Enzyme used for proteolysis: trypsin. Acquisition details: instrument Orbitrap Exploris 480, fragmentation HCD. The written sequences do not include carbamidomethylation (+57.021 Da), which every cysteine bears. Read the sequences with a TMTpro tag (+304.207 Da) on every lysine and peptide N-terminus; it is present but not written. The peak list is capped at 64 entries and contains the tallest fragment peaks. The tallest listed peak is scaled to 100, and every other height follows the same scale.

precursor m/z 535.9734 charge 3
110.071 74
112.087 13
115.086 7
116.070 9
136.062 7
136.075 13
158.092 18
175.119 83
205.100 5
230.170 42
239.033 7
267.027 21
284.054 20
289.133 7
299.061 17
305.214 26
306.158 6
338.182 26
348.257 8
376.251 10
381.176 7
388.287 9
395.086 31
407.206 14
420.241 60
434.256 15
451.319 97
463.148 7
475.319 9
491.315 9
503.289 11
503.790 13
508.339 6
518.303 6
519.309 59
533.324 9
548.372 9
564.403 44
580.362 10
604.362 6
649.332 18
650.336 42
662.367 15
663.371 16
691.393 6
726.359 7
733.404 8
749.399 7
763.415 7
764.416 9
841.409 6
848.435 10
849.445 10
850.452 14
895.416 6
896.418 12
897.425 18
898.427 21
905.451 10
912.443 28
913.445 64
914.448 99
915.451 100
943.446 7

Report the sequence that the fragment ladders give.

The neutral mass is 1604.898 Da for the 3+ precursor at m/z 535.9734.

b-ion series, N-terminus onward, starting at 1.007 (a proton):
b1 376.251: +375.244 = A with the terminal +304.21
b2 475.319: +99.068 = V
b3 604.362: +129.043 = E
b4 733.404: +129.042 = E
b5 848.435: +115.031 = D
b6 905.451: +57.016 = G
Delta (MH+ - H2O - last b): 682.44 = an unresolved gap

So far the sequence reads AVEEDG[682.44], with masses in place of the unread parts.

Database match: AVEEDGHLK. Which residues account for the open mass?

- HLK[+304.2071]: calculated 682.445, observed 682.44
Calculated mass 1604.902 Da; observed 1604.898 Da.

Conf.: 99%
Ions assigned: 110.071 -> immonium H, 305.214 -> tag ion, 348.257 -> a1, 376.251 -> b1, 451.319 -> y1, 475.319 -> b2, 564.403 -> y2, 604.362 -> b3, 733.404 -> b4, 848.435 -> b5, 849.445 -> b5 M+1, 905.451 -> b6